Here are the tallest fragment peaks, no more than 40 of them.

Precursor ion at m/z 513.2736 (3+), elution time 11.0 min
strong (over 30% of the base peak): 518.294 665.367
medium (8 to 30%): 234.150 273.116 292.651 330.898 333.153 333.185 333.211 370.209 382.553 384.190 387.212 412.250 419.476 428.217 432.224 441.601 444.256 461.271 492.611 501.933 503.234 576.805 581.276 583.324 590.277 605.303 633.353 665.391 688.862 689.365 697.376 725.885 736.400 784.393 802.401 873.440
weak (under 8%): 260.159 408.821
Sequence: SGQLKSGGSAFGQVKS
Est. probability: 99%
Could also be: none in contention
Mods: none; Molecular formula: C65H108N20O23; Precursor error: +6.1 ppm; Share of listed intensity explained: 70%; Backbone bonds with an ion: 9 of 15; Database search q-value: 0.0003
Annotation:
b3 273.116
b6-17^2+ 292.651
y6^2+ 333.185
y3 333.211
b10-18^2+ 428.217
y9-17^2+ 432.224
y4 461.271
y5 518.294
y12^2+ 576.805
b6-18 583.324
y13^2+ 633.353
y6 665.367
y14-17^2+ 688.862
y14-17^2+ isotope 689.365
y14^2+ 697.376
y15^2+ 725.885
y7 736.400
b9-18 784.393
b9 802.401
b10 873.440

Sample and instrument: Organism: Mus musculus. Recorded for this sample: material: muscle; extract: endogenous peptide extract. The analysis was done without digesting the sample with a protease. For these measurements the instrument was timsTOF HT.